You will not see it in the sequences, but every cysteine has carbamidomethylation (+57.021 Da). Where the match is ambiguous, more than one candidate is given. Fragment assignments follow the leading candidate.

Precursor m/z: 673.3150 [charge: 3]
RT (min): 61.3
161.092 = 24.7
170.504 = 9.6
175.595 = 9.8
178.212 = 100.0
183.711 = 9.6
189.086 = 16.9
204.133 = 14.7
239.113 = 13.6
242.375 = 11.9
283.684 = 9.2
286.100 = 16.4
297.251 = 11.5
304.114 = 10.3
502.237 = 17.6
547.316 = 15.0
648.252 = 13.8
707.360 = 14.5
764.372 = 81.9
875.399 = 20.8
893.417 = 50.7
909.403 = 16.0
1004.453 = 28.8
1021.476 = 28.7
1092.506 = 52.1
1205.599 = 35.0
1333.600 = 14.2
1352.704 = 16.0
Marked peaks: 204.133 (y2 +GK) | 547.316 (y4 +TK(+114.04)) | 707.360 (y5 +C) | 764.372 (y6 +G) | 893.417 (y7 +E) | 1021.476 (y8 +Q) | 1092.506 (y9 +A) | 1205.599 (y10 +L) | 189.086 (b2 +TS) | 304.114 (b3 +D) | 875.399 (y7-H2O) | 1004.453 (y8-NH3) | 502.237 (y8-H2O^2) | 286.100 (b3-H2O) | 648.252 (b6-H2O) | 909.403 (b8-NH3) | 161.092 (a2)
Assignment: TSDFNTFLAQEGCTK(+114.04)GK - very high, 99%
Mods: a diglycine remnant of ubiquitin on K15
Share of listed intensity explained: 69%
Backbone bonds with an ion: 10 of 16
Organism: Homo sapiens
Observed mass: 2016.923 Da
Order taken from the database: T1-S2, F4-F7, T14-K15, G16-K17

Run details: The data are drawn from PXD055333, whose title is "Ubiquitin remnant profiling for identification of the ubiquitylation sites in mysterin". The analysed material came from Homo sapiens. Experimental condition: strain: HEK293T; material: cells; genotype: mysterin RING finger mutant (H4014N) overexpression; extract: K-ε-GG ubiquitin remnant peptide enrichment. The digestion used trypsin. Mass spectrometer: Orbitrap Fusion Lumos. Fragmentation method: HCD.